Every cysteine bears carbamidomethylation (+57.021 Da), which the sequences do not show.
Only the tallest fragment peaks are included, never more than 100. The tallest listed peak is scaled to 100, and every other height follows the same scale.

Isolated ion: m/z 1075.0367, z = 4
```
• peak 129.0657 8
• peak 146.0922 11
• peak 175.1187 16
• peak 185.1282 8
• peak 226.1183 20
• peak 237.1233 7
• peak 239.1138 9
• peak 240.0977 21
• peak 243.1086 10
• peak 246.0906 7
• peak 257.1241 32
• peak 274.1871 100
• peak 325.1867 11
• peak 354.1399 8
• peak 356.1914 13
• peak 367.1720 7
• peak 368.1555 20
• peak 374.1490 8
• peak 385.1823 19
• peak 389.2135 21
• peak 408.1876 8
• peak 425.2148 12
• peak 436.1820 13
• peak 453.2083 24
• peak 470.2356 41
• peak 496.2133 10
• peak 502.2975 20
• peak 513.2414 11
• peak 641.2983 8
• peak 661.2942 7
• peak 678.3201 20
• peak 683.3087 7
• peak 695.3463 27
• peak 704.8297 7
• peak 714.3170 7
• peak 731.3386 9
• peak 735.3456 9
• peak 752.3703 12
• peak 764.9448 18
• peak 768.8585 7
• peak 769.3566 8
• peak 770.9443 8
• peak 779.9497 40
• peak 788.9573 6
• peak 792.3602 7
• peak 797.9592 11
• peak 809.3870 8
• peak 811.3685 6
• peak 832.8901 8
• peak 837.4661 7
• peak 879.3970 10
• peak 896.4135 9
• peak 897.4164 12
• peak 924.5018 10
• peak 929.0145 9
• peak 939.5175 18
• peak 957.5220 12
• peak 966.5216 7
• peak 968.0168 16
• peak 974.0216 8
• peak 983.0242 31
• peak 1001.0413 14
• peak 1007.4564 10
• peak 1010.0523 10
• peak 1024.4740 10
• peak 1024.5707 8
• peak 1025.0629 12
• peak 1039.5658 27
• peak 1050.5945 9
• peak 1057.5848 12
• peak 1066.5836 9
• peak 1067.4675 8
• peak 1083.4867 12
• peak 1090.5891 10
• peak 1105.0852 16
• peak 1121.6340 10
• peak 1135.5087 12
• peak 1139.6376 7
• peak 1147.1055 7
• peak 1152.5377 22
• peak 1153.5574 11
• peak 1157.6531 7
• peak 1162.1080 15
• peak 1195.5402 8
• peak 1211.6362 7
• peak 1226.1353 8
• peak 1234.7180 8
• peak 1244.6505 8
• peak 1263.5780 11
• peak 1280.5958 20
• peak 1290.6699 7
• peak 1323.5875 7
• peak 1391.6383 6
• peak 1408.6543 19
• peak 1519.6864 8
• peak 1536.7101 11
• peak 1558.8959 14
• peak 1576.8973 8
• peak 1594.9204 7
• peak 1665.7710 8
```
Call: LAGNNPQGGSQQQQQQQQNMLSGFDPQVLAQALK[Hex]IDVR - 90%
Mods: a hexose on K34 | Elemental formula: C180H294N56O64S | Precursor mass error: -0.4 ppm | Explained intensity: 53% | Backbone bonds with an ion: 18 of 37 | Neutral mass: 4296.118 Da
Identified fragments: 175.1187: y1; 274.1871: y2; 389.2135: y3; 502.2975: y4; 966.5216: y16++; 1066.5836: y18++; 185.1282: b2; 356.1914: b4; 470.2356: b5; 695.3463: b7; 752.3703: b8; 809.3870: b9; 896.4135: b10; 1024.4740: b11; 1152.5377: b12; 1280.5958: b13; 1408.6543: b14; 1536.7101: b15; 1157.6531: y9-H2O; 1594.9204: y13-H2O; 797.9592: y13-H2O++; 929.0145: y15-H2O++; 957.5220: y16-H2O++; 1001.0413: y17-H2O++; 1057.5848: y18-H2O++; 1244.6505: y21-NH3++; 453.2083: b5-NH3; 678.3201: b7-NH3; 735.3456: b8-NH3; 792.3602: b9-NH3; 879.3970: b10-NH3; 1007.4564: b11-NH3; 1135.5087: b12-NH3; 1263.5780: b13-NH3; 1391.6383: b14-NH3; 1519.6864: b15-NH3; 129.0657: int. AG; 226.1183: int. PQ; 243.1086: int. QN; 246.0906: int. NM; 257.1241: int. QQ; 325.1867: int. PQV; 374.1490: int. QNM; 385.1823: int. QQQ; 513.2414: int. QQQQ

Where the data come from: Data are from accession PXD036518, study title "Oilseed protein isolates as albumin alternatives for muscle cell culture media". Conditions of this sample: organism: Brassica napus; material: rapeseed protein isolate; extract: alkaline extraction, acid precipitation, soluble at pH 7.2, ultrafiltration 3 kDa. Cleavage enzyme: trypsin. The fragmentation method was HCD, and the measurements were made on Orbitrap Exploris 480.